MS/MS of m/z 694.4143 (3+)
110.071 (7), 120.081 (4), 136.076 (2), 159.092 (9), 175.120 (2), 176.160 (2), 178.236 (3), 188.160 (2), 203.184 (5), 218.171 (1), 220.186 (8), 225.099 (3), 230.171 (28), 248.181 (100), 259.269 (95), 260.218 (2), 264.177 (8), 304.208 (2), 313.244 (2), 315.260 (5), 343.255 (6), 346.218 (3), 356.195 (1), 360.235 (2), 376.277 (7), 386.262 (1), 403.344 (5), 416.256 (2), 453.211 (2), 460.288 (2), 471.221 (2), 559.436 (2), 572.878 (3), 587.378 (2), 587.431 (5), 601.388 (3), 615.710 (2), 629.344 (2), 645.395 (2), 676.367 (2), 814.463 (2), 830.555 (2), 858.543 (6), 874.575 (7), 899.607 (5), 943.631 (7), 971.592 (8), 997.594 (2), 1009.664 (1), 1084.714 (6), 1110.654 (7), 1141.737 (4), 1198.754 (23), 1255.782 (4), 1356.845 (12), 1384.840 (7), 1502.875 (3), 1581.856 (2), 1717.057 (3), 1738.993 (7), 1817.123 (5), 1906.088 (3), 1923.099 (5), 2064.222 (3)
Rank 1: (+229.16)-IPFIRN(+0.98)K(+229.16)FIQQAF (unlikely, 30%)
Neutral mass: 2080.221 Da
Annotation:
  120.081 Imm-F
  230.171 cleaved tag
  315.260 a1+
  343.255 b1+
  587.378 b3+
  971.592 b6+
  1110.654 y7+
  1717.057 b10+
  1738.993 y12+

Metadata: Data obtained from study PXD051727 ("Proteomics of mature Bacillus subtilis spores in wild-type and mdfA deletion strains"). Taxonomy: Bacillus subtilis PY79. Sample conditions: strain: PY79; material: mature spores; extract: high pH reversed-phase peptide fraction; fraction: 8. The peptides result from digestion with trypsin. Acquisition instrument: Orbitrap Fusion.